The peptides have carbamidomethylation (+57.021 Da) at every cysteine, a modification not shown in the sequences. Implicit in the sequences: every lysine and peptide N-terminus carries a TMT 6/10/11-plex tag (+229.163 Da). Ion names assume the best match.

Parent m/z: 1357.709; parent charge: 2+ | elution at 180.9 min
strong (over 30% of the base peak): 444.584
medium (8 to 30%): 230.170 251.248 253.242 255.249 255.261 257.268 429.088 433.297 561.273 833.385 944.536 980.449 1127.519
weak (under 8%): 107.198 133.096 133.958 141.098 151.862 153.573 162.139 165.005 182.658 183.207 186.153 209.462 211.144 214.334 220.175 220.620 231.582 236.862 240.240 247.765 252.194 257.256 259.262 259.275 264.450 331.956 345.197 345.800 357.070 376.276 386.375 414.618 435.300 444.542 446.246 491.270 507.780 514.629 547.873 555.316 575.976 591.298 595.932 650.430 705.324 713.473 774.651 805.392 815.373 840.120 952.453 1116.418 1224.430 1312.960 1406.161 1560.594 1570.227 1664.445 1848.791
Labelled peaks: 230.170 -> cleaved tag, 345.197 -> b1, 376.276 -> y1, 433.297 -> y2, 446.246 -> b2, 561.273 -> b3, 705.324 -> b5, 805.392 -> a6, 815.373 -> b6-H2O, 833.385 -> b6, 944.536 -> y6, 952.453 -> a7, 980.449 -> b7, 1127.519 -> b8
ID: DTN(+0.98)GSQFFITTVQTPWLDGK (0.99)
PTMs: deamidation on N3
Chemical formula: C118[13C]8H190N26[15N]2O38
Intensity explained: 25%
Bond coverage: 10 of 19
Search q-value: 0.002
Source protein: Peptidyl-prolyl cis-trans isomerase (A0A3Q2C785)
Position in protein: 146-165
Organism: Cyprinodon variegatus
Precursor neutral mass: 2713.403 Da

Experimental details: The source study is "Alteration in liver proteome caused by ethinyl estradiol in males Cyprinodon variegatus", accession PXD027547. The origin of the sample is Cyprinodon variegatus. Recorded for this sample: run type: fraction series; material: liver; sex: male; TMT mix: 5 ethinyl estradiol 100 ng/L pools and 5 solvent control (DMSO) pools; time: 7 days exposure. Digested with trypsin. Run on LTQ Orbitrap Elite.